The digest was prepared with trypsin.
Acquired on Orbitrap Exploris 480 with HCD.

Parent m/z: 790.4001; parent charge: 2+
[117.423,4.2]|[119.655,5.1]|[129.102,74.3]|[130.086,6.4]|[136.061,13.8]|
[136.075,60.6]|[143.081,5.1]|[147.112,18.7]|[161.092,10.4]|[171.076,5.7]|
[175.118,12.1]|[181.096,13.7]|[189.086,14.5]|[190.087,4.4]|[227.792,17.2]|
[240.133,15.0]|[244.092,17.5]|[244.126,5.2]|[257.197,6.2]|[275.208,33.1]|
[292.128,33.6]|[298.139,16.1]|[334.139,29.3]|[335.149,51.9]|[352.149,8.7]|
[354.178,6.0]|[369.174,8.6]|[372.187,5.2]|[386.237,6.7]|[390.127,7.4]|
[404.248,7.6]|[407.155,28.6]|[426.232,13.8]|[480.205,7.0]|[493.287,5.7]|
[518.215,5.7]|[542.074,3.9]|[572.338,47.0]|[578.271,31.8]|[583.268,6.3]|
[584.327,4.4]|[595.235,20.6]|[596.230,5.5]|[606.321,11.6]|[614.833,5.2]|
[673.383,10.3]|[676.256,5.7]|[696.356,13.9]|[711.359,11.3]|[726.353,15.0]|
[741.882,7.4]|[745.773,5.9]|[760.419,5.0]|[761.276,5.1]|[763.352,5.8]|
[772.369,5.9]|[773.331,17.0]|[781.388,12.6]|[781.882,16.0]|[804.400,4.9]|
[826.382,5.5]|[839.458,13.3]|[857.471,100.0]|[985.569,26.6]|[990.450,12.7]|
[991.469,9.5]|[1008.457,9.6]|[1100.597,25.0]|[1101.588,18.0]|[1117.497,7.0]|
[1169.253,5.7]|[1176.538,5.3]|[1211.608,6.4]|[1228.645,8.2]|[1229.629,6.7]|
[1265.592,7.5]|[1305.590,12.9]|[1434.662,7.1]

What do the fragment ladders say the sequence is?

The neutral mass is 1578.786 Da for the 2+ precursor at m/z 790.4001.

y series, read from the C-terminus, beginning at water plus a proton (19.018):
y1 147.112: +128.094 = K
y2 275.208: +128.096 = K
y3 404.248: +129.040 = E
y5 572.338: +168.090 = a gap that may be A + P (this step gives no order)
y6 673.383: +101.045 = T
y7 760.419: +87.036 = S
y8 857.471: +97.052 = P
y9 985.569: +128.098 = K
y10 1100.597: +115.028 = D
y11 1228.645: +128.048 = Q
How far from the last y ion to MH+? 351.15 = a gap that this step does not resolve

For the b series, read from the N-terminus and start from a proton (1.007):
b2 189.086: +188.079 = a gap that may be G + M, or S + T (this step gives no order)
b3 352.149: +163.063 = Y
b4 480.205: +128.056 = Q
b5 595.235: +115.030 = D
b(n) 1008.457: +413.222 = a gap that this step does not resolve
b(n) 1176.538: +168.081 = a gap that may be A + P (this step gives no order)
b(n) 1305.590: +129.052 = E
Gap between the last b ion and the whole peptide (MH+, less water): 256.19 = possibly K + K

Putting the steps together: [gap 188.079]YQDKPST[gap 168.081]EKK. This is not a full sequence.

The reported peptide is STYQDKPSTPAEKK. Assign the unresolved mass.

Gap 188.079 -> ST (188.080)
Gap 168.081 -> PA (168.090)
Total: 1578.789 Da calculated, 1578.786 Da from the precursor.

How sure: firm
Ions assigned: 147.112 y1, 275.208 y2, 404.248 y3, 572.338 y5, 673.383 y6, 760.419 y7, 857.471 y8, 985.569 y9, 493.287 y9^2+, 1100.597 y10, 1228.645 y11, 614.833 y11^2+, 696.356 y12^2+, 189.086 b2, 352.149 b3, 480.205 b4, 595.235 b5, 1008.457 b9, 1176.538 b11, 1305.590 b12, 129.102 y1-H2O, 130.086 y1-NH3, 257.197 y2-H2O, 386.237 y3-H2O, 839.458 y8-H2O, 1211.608 y11-NH3, 606.321 y11-NH3^2+, 171.076 b2-H2O, 334.139 b3-H2O, 990.450 b9-H2O, 161.092 a2, 781.388 precursor-H2O^2+, 781.882 precursor-NH3^2+, 244.092 int. QD, 244.126 int. DK, 292.128 int. YQ, 298.139 int. PAE, 372.187 int. QDK, 407.155 int. YQD, 426.232 int. PAEK, 583.268 int. PSTPAE, 136.075 immonium Y